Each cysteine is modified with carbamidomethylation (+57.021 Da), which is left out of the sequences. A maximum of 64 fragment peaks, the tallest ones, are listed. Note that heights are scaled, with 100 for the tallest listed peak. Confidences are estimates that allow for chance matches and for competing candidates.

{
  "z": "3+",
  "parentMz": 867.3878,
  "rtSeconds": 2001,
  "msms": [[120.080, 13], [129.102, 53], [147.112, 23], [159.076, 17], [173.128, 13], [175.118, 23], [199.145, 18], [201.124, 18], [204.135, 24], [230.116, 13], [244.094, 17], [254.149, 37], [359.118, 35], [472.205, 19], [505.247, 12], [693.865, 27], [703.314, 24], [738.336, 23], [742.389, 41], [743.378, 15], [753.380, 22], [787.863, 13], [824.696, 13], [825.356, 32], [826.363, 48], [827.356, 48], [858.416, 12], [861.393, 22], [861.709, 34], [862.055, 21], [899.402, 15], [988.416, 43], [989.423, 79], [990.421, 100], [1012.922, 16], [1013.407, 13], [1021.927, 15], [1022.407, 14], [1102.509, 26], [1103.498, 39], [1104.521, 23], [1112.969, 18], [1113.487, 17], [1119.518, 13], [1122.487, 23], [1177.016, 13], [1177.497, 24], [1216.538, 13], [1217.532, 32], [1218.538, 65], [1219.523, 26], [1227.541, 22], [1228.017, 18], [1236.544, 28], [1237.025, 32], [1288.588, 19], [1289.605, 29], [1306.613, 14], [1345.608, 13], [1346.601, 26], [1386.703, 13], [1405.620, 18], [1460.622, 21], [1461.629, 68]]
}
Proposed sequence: no confident match
Observed mass: 2599.142 Da

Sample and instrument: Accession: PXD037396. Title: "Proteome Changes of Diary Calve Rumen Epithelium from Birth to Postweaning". The biological material was derived from Bos taurus. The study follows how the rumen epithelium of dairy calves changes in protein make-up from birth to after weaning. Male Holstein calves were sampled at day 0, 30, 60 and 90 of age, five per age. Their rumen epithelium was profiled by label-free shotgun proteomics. Sample conditions: strain: Holstein; material: rumen epithelium. Enzymatic digestion was performed using trypsin. The instrument was Q Exactive HF, and the fragmentation method was HCD.